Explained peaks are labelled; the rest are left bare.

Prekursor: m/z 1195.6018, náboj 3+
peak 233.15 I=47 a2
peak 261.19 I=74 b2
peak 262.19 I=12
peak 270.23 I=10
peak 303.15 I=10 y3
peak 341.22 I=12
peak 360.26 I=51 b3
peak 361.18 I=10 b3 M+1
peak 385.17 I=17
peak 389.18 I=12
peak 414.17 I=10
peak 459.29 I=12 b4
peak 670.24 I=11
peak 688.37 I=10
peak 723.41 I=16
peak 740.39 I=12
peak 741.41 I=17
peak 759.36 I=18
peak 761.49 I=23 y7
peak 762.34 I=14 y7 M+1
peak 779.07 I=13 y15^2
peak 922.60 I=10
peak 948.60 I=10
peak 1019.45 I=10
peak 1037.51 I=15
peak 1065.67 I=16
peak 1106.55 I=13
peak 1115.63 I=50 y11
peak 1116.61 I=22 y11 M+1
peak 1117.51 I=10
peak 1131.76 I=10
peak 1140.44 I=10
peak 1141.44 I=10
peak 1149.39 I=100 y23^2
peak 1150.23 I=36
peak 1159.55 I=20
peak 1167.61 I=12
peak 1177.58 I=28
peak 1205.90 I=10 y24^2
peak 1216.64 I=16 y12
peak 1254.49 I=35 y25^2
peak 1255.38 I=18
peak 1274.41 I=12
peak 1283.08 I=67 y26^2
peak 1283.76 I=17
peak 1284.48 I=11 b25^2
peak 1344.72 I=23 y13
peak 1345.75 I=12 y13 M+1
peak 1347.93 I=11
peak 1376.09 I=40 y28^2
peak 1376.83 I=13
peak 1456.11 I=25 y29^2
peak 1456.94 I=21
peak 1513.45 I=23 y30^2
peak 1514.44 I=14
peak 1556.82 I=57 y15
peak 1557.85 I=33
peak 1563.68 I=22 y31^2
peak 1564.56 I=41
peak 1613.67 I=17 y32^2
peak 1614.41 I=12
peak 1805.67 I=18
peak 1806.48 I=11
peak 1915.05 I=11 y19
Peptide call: FIVVTDC(cam)GEGPLPATLGSTLPDKTPAADISEEGAR [0.99]
Mods: carbamidomethylation on C7
Elemental formula: C155H250N40O55S
Backbone bonds with an ion: 18 of 34
Observed mass: 3583.784 Da
Residues the ladder does not order: F1-I2, G8-E9, P13-L16, G17-L20, P21-D22, A26-D28, I29-E32, G33-R35

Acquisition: The sample was taken from Trypanosoma brucei. Sample details: strain: procyclic form 29-13; material: mitochondrial extract; extract: streptavidin pulldown of biotinylated proteins; genotype: parental (no TurboID). Digestion protease: trypsin. Fragmentation: HCD; instrument: Orbitrap Fusion Lumos. MS2 resolution: low (0.5 m/z tolerance).